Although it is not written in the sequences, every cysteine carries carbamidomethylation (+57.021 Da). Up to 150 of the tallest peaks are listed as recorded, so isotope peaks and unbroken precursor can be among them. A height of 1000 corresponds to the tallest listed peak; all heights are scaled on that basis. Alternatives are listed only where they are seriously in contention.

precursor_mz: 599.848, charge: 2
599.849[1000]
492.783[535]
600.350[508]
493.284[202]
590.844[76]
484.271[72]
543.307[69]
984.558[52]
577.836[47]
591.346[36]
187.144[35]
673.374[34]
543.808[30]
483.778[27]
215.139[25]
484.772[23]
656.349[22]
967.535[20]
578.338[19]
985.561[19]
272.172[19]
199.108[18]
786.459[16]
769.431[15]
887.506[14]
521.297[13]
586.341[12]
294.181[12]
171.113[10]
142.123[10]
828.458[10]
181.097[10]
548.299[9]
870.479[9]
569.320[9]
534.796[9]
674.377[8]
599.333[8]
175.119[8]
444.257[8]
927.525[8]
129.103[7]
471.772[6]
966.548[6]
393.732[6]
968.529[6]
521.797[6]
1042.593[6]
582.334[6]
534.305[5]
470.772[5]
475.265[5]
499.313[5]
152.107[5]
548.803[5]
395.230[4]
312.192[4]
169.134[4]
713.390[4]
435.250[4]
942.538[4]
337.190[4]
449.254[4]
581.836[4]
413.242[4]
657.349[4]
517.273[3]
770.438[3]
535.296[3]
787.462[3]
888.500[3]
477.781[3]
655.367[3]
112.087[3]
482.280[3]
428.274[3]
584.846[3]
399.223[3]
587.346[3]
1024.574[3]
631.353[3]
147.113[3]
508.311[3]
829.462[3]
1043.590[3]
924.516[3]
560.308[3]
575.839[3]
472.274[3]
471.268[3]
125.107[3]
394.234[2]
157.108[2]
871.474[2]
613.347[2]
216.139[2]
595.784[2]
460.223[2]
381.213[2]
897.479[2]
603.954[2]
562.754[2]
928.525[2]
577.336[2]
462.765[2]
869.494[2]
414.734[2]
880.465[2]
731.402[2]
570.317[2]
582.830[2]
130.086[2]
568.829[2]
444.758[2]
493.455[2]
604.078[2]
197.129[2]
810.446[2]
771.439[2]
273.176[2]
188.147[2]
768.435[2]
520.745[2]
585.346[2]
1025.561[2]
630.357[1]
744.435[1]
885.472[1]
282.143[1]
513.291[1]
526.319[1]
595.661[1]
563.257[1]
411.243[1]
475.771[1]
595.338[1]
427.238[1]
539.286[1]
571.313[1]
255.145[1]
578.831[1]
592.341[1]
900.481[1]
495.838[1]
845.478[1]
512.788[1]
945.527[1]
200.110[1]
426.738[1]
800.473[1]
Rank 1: LTPTLSSARPR
ID confidence: confident, 99%
Mods: none
Monoisotopic mass: 1197.6830 Da
Measured neutral mass: 1197.681 Da
Stretches of unproven order: none
Assigned peaks: 599.849 is precursor^2+, 492.783 is y9^2+, 600.350 is precursor^2+ M+1, 493.284 is y9^2+ M+1, 590.844 is precursor-H2O^2+, 484.271 is y9-NH3^2+, 543.307 is y10^2+, 984.558 is y9, 591.346 is precursor-H2O^2+ M+1, 187.144 is a2, 673.374 is y6, 543.808 is y10^2+ M+1, 483.778 is y9-H2O^2+, 215.139 is b2, 484.772 is y9-NH3^2+ M+1, 656.349 is y6-NH3, 967.535 is y9-NH3, 985.561 is y9 M+1, 272.172 is y2, 199.108 is int TP, 786.459 is y7, 769.431 is y7-NH3, 887.506 is y8, 586.341 is y5, 294.181 is b3-H2O, 171.113 is int TP-CO, 181.097 is int TP-H2O, 870.479 is y8-NH3, 569.320 is y5-NH3, 534.796 is y10-NH3^2+, 674.377 is y6 M+1, 175.119 is y1, 444.257 is y8^2+, 927.525 is b9, 966.548 is y9-H2O, 393.732 is y7^2+, 534.305 is y10-H2O^2+, 499.313 is y4, 395.230 is b4-H2O, 312.192 is b3, 435.250 is y8-H2O^2+, 337.190 is y6^2+, 413.242 is b4, 657.349 is y6-NH3 M+1, 770.438 is y7-NH3 M+1, 535.296 is y10-NH3^2+ M+1, 787.462 is y7 M+1, 655.367 is y6-H2O, 112.087 is Imm-R-NH3, 482.280 is y4-NH3, 428.274 is y3, 399.223 is int PTLS, 587.346 is y5 M+1, 1024.574 is b10, 508.311 is b5-H2O, 394.234 is y7^2+ M+1, 157.108 is y1-H2O, 928.525 is b9 M+1, 869.494 is y8-H2O, 444.758 is y8^2+ M+1, 197.129 is b2-H2O, 771.439 is y7-NH3 M+2, 273.176 is y2 M+1, 188.147 is a2 M+1, 513.291 is b10^2+ M+1, 526.319 is b5, 411.243 is y3-NH3, 255.145 is y2-NH3, 512.788 is b10^2+, 200.110 is int TP M+1

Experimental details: Conditions of this sample: run type: standard. The spectra were recorded with HCD fragmentation. Material: synthetic peptides.